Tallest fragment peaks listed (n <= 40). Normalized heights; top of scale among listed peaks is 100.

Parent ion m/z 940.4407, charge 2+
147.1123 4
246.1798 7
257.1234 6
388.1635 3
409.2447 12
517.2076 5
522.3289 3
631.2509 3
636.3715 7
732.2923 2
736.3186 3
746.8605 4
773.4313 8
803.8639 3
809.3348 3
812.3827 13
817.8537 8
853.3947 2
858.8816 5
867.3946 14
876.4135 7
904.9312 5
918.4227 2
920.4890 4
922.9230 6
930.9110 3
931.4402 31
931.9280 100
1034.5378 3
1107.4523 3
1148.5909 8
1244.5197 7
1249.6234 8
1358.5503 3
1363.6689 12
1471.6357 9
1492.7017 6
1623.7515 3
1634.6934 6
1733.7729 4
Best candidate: AGQMENTNNFHNLYVK (confidence 0.99)
Precursor mass error: -0.8 ppm | Share of listed intensity explained: 96% | Bond coverage: 15 of 15 | Precursor neutral mass: 1878.867 Da
Peak identities: 931.93 -> parent-17^2; 931.44 -> parent-18^2; 867.39 -> b15^2; 812.38 -> y13^2; 1363.67 -> y11; 409.24 -> y3; 1471.64 -> b13; 817.85 -> b14^2; 1148.59 -> y9; 1249.62 -> y10; 773.43 -> y6; 636.37 -> y5; 1244.52 -> b11; 876.41 -> y14^2; 246.18 -> y2; 1492.70 -> y12; 1634.69 -> b14; 257.12 -> b3; 904.93 -> y15^2; 517.21 -> b5; 858.88 -> b15-17^2; 920.49 -> y7; 147.11 -> y1; 746.86 -> y12^2; 1733.77 -> b15; 1358.55 -> b12; 736.32 -> b13^2; 631.25 -> b6; 809.33 -> b14-17^2; 1034.54 -> y8; 1107.45 -> b10; 522.33 -> y4; 388.16 -> b4; 803.86 -> y13-17^2; 1623.75 -> y13; 732.29 -> b7

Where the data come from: Sample conditions: run type: standard. Fragmentation by HCD. The sample consists of synthetic peptides.